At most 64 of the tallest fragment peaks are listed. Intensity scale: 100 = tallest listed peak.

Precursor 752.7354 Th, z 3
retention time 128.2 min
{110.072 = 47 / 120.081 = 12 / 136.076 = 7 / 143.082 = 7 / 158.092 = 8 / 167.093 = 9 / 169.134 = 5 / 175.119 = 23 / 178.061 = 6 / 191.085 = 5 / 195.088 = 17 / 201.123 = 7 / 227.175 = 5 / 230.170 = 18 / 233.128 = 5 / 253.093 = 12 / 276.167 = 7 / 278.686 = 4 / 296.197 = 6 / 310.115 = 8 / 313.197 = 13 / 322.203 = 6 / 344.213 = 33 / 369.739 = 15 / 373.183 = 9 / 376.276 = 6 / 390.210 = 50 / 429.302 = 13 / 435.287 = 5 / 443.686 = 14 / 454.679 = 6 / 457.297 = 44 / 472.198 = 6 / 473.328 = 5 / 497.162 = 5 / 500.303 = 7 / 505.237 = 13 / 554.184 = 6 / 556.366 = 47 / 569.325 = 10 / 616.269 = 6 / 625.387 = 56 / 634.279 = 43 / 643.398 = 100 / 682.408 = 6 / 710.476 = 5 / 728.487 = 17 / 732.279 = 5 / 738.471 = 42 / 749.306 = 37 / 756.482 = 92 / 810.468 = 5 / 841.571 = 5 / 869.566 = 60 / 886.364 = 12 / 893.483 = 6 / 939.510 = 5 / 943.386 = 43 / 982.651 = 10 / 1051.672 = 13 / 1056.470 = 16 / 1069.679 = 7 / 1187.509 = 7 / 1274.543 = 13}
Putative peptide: (+229.16)-NIVSLLLSMLGHDEDNTR (almost certain, 99%)
Chemical formula: C93[13C]4H163N26[15N]O32S; Theoretical neutral mass: 2255.1783 Da; Intensity explained: 86%; Protein match: Stalled ribosome sensor GCN1 (GCN1, Q92616); Organism: Homo sapiens; Order not shown by the fragments: none
Labelled peaks: 643.398 b4; 756.482 b5; 869.566 b6; 625.387 b4-H2O; 390.210 y3; 110.072 H immonium; 556.366 b3; 457.297 b2; 634.279 y5; 943.386 y8; 738.471 b5-H2O; 749.306 y6; 344.213 b1; 175.119 y1; 230.170 whole tag; 195.088 int(GH); 728.487 a5; 1056.470 y9; 443.686 y7++; 505.237 y4; 429.302 a2; 1274.543 y11; 1051.672 b8-H2O; 253.093 int(HD); 886.364 y7; 982.651 b7; 373.183 y3-NH3; 167.093 int(GH-CO); 310.115 int(GHD); 158.092 y1-NH3; 201.123 int(SL); 1187.509 y10; 276.167 y2; 1069.679 b8; 616.269 y5-H2O; 472.198 y8++; 227.175 int(LL); 841.571 a6; 497.162 int(HDED); 732.279 y6-NH3

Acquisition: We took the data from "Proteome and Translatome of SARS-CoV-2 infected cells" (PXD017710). Organism(s): Homo sapiens. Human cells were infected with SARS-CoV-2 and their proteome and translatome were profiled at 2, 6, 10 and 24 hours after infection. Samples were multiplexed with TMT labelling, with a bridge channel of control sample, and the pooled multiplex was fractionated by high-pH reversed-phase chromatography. Sample conditions: run type: fraction series; material: cells; fraction: 8. Digestion enzyme: trypsin. Tandem mass spectra were obtained on Q Exactive HF by means of HCD fragmentation.